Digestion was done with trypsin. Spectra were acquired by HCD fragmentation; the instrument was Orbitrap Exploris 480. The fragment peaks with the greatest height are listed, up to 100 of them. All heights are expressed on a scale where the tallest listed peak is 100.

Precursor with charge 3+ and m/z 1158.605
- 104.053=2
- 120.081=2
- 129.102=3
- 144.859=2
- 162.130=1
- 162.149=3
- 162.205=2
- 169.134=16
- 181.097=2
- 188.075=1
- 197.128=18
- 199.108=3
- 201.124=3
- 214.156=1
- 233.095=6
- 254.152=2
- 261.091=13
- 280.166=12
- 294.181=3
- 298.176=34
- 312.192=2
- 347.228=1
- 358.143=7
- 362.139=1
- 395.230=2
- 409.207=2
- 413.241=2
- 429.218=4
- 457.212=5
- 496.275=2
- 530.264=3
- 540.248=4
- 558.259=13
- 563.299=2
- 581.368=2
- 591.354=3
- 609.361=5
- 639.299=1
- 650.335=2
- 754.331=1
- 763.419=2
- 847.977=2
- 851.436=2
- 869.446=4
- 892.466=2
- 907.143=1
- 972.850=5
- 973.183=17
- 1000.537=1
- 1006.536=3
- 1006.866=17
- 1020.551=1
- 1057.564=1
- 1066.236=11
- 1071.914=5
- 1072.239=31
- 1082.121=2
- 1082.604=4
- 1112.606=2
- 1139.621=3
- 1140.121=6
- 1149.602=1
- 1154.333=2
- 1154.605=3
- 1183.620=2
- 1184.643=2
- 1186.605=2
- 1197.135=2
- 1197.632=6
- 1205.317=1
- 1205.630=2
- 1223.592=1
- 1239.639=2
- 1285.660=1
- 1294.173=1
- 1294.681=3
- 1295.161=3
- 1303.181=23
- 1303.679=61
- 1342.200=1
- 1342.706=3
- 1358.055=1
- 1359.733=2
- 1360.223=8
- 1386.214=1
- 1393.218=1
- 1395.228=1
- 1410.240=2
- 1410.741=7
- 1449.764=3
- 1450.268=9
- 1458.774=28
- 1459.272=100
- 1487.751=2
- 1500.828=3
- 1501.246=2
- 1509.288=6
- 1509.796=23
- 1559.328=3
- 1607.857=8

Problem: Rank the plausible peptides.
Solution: MEPVTPTLPDDDVAAIDRLGAIYKELSSELSK
Probability correct: 90%

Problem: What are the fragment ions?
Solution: y24²⁺ isotope 1303.679, internal PVT 298.176, y27²⁺ 1458.774, y24²⁺ 1303.181, b2 261.091, b5 558.259, internal PVT-H2O 280.166, y27-H2O²⁺ isotope 1450.268, y26²⁺ isotope 1410.741, b3 358.143, y22²⁺ isotope 1197.632, y21²⁺ isotope 1140.121, y28²⁺ 1509.288, a2 233.095, internal PVTPTL 609.361, b4 457.212, b8 869.446, b5-H2O 540.248, a4 429.218, y21²⁺ 1139.621, y24-H2O²⁺ isotope 1294.681, y1-H2O 129.102, a5 530.264, y27-H2O²⁺ 1449.764, internal PTL-H2O 294.181, internal TPTL 413.241, y6 650.335, y26²⁺ 1410.240, internal PVTP 395.230, y22²⁺ 1197.135, y7 763.419, imm M 104.053, y8 892.466, y5 563.299, internal PVTPT 496.275, b8-H2O 851.436, y10 1183.620, internal PTL 312.192, y9 1020.551, internal PTLPDD 639.299, y24-H2O²⁺ 1294.173, y3 347.228

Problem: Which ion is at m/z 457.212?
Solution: Ion b4 is the peak at m/z 457.212: the first 4 residues (MEPV), charge 1+.